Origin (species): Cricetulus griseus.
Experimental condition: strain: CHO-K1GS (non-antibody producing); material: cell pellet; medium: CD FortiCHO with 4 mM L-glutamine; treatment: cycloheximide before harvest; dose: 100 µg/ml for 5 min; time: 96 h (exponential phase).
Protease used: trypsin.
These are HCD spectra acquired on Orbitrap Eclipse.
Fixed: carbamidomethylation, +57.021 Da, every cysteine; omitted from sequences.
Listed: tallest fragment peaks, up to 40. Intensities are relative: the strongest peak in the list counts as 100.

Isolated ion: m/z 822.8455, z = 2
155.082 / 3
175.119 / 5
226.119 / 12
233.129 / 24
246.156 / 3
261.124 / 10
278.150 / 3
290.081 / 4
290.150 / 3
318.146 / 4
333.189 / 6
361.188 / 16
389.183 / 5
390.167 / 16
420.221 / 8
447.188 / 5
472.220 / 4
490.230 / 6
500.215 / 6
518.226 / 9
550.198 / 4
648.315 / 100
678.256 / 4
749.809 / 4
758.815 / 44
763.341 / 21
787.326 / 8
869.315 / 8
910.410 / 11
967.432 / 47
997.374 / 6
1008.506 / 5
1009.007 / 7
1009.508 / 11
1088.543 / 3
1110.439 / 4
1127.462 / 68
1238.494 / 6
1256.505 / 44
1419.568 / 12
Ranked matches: {"AGPYECGFDPMSSAR": "99%"}
PTMs: only the fixed ones
Chemical formula: C69H101N19O24S2
Share of listed intensity explained: 92%
Precursor neutral mass: 1643.676 Da
Order taken from the database: P10-M11
Peak identities:
y1 175.119
y2 246.156
y3 333.189
y4 420.221
y6 648.315
y7 763.341
y8 910.410
y9 967.432
y10 1127.462
y11 1256.505
y12 1419.568
y13²⁺ 758.815
y14²⁺ 787.326
b3 226.119
b4 389.183
b5 518.226
b6 678.256
b9 997.374
y10-NH3 1110.439
y11-H2O 1238.494
y13-H2O²⁺ 749.809
b5-H2O 500.215
a4 361.188
a5 490.230
internal GP 155.082
internal PY-CO 233.129
internal PY 261.124
internal EC 290.081
internal GPY 318.146
internal PYE 390.167
internal GPYE 447.188
internal PYEC 550.198